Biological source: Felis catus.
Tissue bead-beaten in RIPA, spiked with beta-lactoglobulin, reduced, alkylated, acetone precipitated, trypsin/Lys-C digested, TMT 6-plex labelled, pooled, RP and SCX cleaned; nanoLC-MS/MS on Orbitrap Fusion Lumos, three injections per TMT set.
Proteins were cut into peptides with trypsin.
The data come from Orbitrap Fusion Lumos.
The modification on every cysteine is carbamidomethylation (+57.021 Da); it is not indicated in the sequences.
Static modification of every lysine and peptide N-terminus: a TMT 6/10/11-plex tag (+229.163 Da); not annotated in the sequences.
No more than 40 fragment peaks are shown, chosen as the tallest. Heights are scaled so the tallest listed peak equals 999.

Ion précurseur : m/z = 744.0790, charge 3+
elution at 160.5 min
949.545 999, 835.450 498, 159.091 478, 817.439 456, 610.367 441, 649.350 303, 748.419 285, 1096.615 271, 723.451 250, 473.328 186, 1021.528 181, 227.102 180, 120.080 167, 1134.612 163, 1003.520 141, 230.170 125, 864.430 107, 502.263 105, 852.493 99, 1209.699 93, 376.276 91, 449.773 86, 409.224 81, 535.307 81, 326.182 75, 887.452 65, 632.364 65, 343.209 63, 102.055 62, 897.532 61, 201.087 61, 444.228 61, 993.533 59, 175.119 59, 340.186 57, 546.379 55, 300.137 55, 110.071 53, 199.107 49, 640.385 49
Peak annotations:
- 102.055: immonium E
- 120.080: immonium F
- 159.091: immonium W
- 175.119: y1+
- 199.107: internal-PE-CO
- 227.102: internal-PE
- 230.170: tag ion
- 326.182: y3-NH3+
- 340.186: internal-PEL
- 343.209: y3+
- 535.307: b3+
- 610.367: y6+
- 649.350: b4+
- 723.451: y7+
- 748.419: b5+
- 817.439: b6-H2O+
- 835.450: b6+
- 852.493: y8+
- 949.545: y9+
- 993.533: a7+
- 1003.520: b7-H2O+
- 1021.528: b7+
- 1096.615: y10+
- 1134.612: b8+
- 1209.699: y11+
Call: FSANVSWLFPELPGLPAR
Estimated probability: 0.99
Modifications: only the fixed ones; Formula: C104[13C]4H161N24[15N]O26; Theoretical neutral mass: 2229.2149 Da; Matched intensity: 83%; Protein: Hydroxypyruvate isomerase (putative) (HYI, A0ABI8AF89); Residues: 6-23; Organism: Felis catus; Neutral mass: 2229.215 Da; Residues whose order the peaks leave open: F1-A3, P13-L15, P16-A17